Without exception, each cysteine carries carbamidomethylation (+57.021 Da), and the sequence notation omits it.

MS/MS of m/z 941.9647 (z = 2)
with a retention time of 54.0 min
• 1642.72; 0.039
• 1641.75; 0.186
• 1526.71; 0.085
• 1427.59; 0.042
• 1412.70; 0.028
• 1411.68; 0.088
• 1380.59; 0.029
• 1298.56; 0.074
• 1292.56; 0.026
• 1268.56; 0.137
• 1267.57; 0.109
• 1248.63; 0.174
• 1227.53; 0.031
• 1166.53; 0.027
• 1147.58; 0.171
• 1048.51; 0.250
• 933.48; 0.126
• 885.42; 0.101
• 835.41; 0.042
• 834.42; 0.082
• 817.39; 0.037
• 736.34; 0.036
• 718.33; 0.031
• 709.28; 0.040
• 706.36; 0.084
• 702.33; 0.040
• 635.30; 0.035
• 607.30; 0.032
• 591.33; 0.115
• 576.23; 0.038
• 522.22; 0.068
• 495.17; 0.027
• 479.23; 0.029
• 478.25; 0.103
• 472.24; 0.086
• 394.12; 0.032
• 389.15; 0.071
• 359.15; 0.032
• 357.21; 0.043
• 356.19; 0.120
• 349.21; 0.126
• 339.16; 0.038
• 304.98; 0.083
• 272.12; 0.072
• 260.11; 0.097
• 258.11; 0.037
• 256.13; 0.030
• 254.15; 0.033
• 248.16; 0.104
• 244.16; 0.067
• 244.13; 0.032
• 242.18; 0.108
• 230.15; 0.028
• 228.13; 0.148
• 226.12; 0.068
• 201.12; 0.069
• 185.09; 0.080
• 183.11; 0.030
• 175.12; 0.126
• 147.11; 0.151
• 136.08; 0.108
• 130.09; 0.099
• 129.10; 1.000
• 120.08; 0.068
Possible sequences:
- IKDDYTVDVQDLETTK | confident, 99%
Elemental formula: C81H131N19O32
Error: -3.1 ppm
Matched intensity: 70%
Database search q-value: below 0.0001
From protein: SUN domain-containing ossification factor (Suco, Q8C341)
Location: 86-101
Precursor neutral mass: 1881.915 Da
Residues whose order the peaks leave open: none
Peaks accounted for:
• 1642.72; 0.039 "?"
• 1641.75; 0.186 "y14"
• 1526.71; 0.085 "y13"
• 1427.59; 0.042 "?"
• 1412.70; 0.028 "?"
• 1411.68; 0.088 "y12"
• 1380.59; 0.029 "?"
• 1298.56; 0.074 "?"
• 1292.56; 0.026 "?"
• 1268.56; 0.137 "?"
• 1267.57; 0.109 "?"
• 1248.63; 0.174 "y11"
• 1227.53; 0.031 "?"
• 1166.53; 0.027 "?"
• 1147.58; 0.171 "y10"
• 1048.51; 0.250 "y9"
• 933.48; 0.126 "y8"
• 885.42; 0.101 "y15^2+"
• 835.41; 0.042 "b7"
• 834.42; 0.082 "y7"
• 817.39; 0.037 "b7-H2O"
• 736.34; 0.036 "b6"
• 718.33; 0.031 "b6-H2O"
• 709.28; 0.040 "?"
• 706.36; 0.084 "y6"
• 702.33; 0.040 "?"
• 635.30; 0.035 "b5"
• 607.30; 0.032 "a5"
• 591.33; 0.115 "y5"
• 576.23; 0.038 "?"
• 522.22; 0.068 "int. KDDY"
• 495.17; 0.027 "int. DDYT"
• 479.23; 0.029 "?"
• 478.25; 0.103 "y4"
• 472.24; 0.086 "b4"
• 394.12; 0.032 "int. DDY"
• 389.15; 0.071 "?"
• 359.15; 0.032 "?"
• 357.21; 0.043 "b3"
• 356.19; 0.120 "?"
• 349.21; 0.126 "y3"
• 339.16; 0.038 "?"
• 304.98; 0.083 "?"
• 272.12; 0.072 "?"
• 260.11; 0.097 "?"
• 258.11; 0.037 "?"
• 256.13; 0.030 "?"
• 254.15; 0.033 "?"
• 248.16; 0.104 "y2"
• 244.16; 0.067 "?"
• 244.13; 0.032 "int. KD"
• 242.18; 0.108 "b2"
• 230.15; 0.028 "y2-H2O"
• 228.13; 0.148 "int. VQ"
• 226.12; 0.068 "?"
• 201.12; 0.069 "int. TV"
• 185.09; 0.080 "?"
• 183.11; 0.030 "int. TV-H2O"
• 175.12; 0.126 "?"
• 147.11; 0.151 "y1"
• 136.08; 0.108 "immonium Y"
• 130.09; 0.099 "y1-NH3"
• 129.10; 1.000 "y1-H2O"
• 120.08; 0.068 "?"

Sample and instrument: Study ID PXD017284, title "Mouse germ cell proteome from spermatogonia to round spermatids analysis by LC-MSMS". Biological source: Mus musculus. The sample: material: male germ cells; fraction: fraction 1. The proteins underwent trypsin digestion. The spectra come from Q Exactive HF, and fragmentation was by HCD.